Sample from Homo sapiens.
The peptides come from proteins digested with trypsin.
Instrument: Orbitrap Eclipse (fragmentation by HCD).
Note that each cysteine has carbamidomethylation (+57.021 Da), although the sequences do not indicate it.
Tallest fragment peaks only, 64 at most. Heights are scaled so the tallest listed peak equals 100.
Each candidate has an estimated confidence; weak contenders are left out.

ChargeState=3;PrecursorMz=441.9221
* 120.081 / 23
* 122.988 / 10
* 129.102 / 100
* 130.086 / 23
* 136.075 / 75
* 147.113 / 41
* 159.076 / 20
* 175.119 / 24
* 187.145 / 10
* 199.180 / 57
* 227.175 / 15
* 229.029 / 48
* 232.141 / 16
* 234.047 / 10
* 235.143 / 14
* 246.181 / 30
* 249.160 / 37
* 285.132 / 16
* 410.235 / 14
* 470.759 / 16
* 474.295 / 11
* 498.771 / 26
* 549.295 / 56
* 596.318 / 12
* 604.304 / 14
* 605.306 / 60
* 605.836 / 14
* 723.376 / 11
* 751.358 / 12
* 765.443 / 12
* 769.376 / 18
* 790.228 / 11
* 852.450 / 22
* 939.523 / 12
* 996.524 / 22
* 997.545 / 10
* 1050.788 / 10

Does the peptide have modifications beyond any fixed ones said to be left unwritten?
No reportable modification.

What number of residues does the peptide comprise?
A total of 12 residues.

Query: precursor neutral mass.
It is 1322.744 Da, since (m/z − 1.00728) × 3 gives that value.

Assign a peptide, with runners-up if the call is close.
LLTGSSYKVEVK (very high, 99%)

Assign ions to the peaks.
129.102 (y1-H2O); 130.086 (y1-NH3); 136.075 (imm(Y)); 147.113 (y1); 159.076 (TG internal); 199.180 (a2); 227.175 (b2); 246.181 (y2); 474.295 (y4); 498.771 (y9++); 549.295 (y10++); 605.836 (y11++); 765.443 (y6); 939.523 (y8); 996.524 (y9)